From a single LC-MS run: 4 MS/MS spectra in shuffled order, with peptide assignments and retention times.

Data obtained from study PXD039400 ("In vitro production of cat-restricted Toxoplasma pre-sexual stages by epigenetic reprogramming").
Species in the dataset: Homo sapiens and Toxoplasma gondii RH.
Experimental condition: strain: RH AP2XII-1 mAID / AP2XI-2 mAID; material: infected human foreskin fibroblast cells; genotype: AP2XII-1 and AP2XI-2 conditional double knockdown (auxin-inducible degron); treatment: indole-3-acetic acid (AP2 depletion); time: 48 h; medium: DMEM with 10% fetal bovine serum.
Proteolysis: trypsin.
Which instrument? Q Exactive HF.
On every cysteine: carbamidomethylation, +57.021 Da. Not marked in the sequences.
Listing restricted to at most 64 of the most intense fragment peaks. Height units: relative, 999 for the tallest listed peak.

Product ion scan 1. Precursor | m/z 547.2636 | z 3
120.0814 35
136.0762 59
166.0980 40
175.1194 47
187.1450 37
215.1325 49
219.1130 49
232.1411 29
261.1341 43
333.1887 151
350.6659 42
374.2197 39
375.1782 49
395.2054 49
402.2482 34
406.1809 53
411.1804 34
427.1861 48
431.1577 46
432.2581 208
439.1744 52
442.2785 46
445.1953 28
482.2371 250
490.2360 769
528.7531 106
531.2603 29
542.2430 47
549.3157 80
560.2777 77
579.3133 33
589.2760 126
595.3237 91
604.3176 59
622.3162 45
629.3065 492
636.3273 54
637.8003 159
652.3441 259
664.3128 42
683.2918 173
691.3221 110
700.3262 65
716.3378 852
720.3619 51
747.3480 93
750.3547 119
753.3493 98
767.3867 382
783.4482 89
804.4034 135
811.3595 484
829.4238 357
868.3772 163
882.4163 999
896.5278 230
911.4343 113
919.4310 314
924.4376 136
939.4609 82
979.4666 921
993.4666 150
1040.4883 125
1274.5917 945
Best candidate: M(ox)GPHPFQLSFSYGR
Assignment confidence: 99%
Assigned peaks: y6+ at 716.3378, y5+ at 629.3065, b7+ at 811.3595, y7+ at 829.4238, y4+ at 482.2371, b6+ at 683.2918, b9-H2O+ at 993.4666, b8+ at 924.4376, Imm-Y at 136.0762, b7++ at 406.1809, b4+ at 439.1744, y3+ at 395.2054, b4-CH4SO+ at 375.1782, y1+ at 175.1194, Imm-F at 120.0814, a4+ at 411.1804, y2+ at 232.1411
RT (min): 132.3

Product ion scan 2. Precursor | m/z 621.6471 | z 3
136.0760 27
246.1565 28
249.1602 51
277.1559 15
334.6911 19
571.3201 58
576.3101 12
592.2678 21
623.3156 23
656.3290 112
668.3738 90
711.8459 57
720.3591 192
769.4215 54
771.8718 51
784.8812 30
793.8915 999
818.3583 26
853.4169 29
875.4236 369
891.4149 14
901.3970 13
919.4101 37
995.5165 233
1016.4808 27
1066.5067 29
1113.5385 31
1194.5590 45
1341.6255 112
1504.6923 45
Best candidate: LYFQCRPETPPVEAR
Assignment confidence: 99%
Assigned peaks: y13++ at 793.8915, y14++ at 875.4236, y9+ at 995.5165, y12++ at 720.3591, y11++ at 656.3290, y6+ at 668.3738, y5+ at 571.3201, y12-NH3++ at 711.8459, y7+ at 769.4215, a2+ at 249.1602, y13-H2O++ at 784.8812, y2+ at 246.1565, Imm-Y at 136.0760, int(FQCR) at 592.2678, y6++ at 334.6911, b2+ at 277.1559, y10++ at 576.3101
RT (min): 71.4

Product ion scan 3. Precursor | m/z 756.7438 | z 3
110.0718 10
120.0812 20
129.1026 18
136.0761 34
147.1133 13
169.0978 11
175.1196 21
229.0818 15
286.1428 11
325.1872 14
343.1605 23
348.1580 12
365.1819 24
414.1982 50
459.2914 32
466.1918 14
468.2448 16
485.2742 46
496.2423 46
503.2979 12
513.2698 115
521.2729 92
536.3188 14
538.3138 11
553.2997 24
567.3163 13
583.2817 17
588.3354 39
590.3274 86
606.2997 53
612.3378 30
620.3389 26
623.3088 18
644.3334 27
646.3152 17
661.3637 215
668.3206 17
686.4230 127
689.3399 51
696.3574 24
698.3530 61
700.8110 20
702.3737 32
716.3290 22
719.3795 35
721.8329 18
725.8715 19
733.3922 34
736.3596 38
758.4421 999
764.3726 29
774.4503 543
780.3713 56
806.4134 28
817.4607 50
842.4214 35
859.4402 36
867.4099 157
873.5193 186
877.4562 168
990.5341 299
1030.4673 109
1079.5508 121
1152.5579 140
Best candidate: LGSPHNISALYNQVIASTVQR
Assignment confidence: 99%
Assigned peaks: y7+ at 774.4503, b10+ at 990.5341, y6+ at 661.3637, y8+ at 873.5193, b9+ at 877.4562, y5+ at 590.3274, b13++ at 698.3530, b6+ at 606.2997, b13-H2O++ at 689.3399, b9-H2O+ at 859.4402, b7+ at 719.3795, Imm-Y at 136.0761, b8+ at 806.4134, y6-NH3+ at 644.3334, y1+ at 175.1196, y4+ at 503.2979, Imm-H at 110.0718
RT (min): 208.9

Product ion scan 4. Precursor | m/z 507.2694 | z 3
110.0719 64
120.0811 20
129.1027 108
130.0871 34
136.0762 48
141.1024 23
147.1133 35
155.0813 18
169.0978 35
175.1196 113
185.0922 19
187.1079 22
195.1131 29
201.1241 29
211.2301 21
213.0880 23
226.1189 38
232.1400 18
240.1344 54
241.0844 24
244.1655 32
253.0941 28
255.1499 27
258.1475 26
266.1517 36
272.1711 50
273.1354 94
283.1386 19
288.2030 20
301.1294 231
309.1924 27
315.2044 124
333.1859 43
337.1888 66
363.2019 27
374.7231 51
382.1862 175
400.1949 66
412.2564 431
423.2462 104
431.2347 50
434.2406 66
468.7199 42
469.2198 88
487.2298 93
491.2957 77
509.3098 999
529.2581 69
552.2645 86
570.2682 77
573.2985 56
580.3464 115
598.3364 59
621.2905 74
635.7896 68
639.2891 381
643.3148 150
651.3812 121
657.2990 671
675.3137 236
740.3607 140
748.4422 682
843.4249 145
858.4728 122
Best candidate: HYVSTSPPAAPPPAK
Assignment confidence: 99%
Assigned peaks: y5+ at 509.3098, y8+ at 748.4422, b6-H2O+ at 657.2990, y4+ at 412.2564, b6+ at 675.3137, b2+ at 301.1294, b3-H2O+ at 382.1862, y3+ at 315.2044, y7+ at 651.3812, y6+ at 580.3464, y1-H2O+ at 129.1027, y9++ at 423.2462, a2+ at 273.1354, b4+ at 487.2298, b4-H2O+ at 469.2198, b5-H2O+ at 570.2682, b3+ at 400.1949, int(PPAA) at 337.1888, int(PPAAP) at 434.2406, Imm-H at 110.0719, int(PAA) at 240.1344, y8++ at 374.7231, Imm-Y at 136.0762, int(PPA) at 266.1517, int(PA) at 169.0978, y1+ at 147.1133, y1-NH3+ at 130.0871, y2-NH3+ at 201.1241, int(PP) at 195.1131, int(APPP) at 363.2019, int(PA-CO) at 141.1024, int(VS) at 187.1079, int(SP) at 185.0922
RT (min): 47.3